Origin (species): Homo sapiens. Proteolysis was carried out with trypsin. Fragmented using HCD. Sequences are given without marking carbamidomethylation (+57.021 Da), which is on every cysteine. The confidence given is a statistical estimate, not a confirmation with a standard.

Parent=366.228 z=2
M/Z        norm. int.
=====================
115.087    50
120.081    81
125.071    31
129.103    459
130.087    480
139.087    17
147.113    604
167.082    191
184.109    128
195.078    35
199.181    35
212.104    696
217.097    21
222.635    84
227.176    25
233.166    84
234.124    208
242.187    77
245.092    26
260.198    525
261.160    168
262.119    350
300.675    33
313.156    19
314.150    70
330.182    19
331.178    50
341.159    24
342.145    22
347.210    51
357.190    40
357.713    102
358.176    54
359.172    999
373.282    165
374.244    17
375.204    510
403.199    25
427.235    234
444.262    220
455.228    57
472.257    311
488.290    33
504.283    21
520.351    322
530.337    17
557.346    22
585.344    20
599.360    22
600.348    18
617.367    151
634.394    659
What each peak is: 147.113 -> y1, 260.198 -> y2, 373.282 -> y3, 520.351 -> y4, 634.394 -> y5, 212.104 -> b2, 359.172 -> b3, 472.257 -> b4, 585.344 -> b5, 129.103 -> y1-H2O, 130.087 -> y1-NH3, 242.187 -> y2-H2O, 617.367 -> y5-NH3, 195.078 -> b2-NH3, 341.159 -> b3-H2O, 342.145 -> b3-NH3, 455.228 -> b4-NH3, 184.109 -> a2, 331.178 -> a3, 444.262 -> a4, 557.346 -> a5, 357.713 -> precursor-NH3++, 199.181 -> int(II-CO), 227.176 -> int(II), 233.166 -> int(FI-CO), 234.124 -> int(NF-CO), 261.160 -> int(FI), 262.119 -> int(NF), 374.244 -> int(FII), 375.204 -> int(NFI), 488.290 -> int(NFII), 120.081 -> immonium F
Sequence: PNFIIK
Estimated confidence: low, 55%
Could also be: PNFILK, very low, 20%; PNFLLK, very low, 20%
Leucine and isoleucine cannot be told apart here.
Observed mass: 730.441 Da